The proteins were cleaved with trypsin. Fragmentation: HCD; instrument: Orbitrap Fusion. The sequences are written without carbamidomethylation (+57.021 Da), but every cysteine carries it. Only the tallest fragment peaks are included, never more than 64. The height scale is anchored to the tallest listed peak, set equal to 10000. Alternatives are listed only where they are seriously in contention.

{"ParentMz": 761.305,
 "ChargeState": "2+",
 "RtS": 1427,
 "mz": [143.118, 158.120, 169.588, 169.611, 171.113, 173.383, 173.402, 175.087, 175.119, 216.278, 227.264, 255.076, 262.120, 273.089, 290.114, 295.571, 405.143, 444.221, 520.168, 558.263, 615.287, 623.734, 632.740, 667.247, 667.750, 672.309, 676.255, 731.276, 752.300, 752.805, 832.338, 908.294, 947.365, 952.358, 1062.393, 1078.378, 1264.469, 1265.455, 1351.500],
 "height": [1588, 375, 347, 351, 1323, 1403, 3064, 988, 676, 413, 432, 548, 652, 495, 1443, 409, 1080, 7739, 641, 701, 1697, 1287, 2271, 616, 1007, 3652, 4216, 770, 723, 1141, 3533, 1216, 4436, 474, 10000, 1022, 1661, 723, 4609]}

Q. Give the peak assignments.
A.
- 175.119: y1+
- 444.221: y4+
- 558.263: y5+
- 615.287: y6+
- 672.309: y7+
- 832.338: y8+
- 947.365: y9+
- 1062.393: y10+
- 1264.469: y11+
- 632.740: y11++
- 1351.500: y12+
- 676.255: y12++
- 171.113: b2+
- 623.734: y11-H2O++
- 667.247: y12-H2O++
- 143.118: a2+
- 752.300: prec-H2O++
- 262.120: SW[Oxidation]-CO internal
- 290.114: SW[Oxidation] internal
- 405.143: SW[Oxidation]D internal
- 520.168: SW[Oxidation]DD internal
- 752.805: prec-H2O++ isotope

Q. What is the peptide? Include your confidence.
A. AVSW[Oxidation]DDCGGNPGDR
Conf.: 0.90

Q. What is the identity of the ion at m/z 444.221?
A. The m/z 444.221 peak is y4+, meaning the last 4 residues (PGDR), charge 1+.

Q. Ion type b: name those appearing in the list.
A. b2.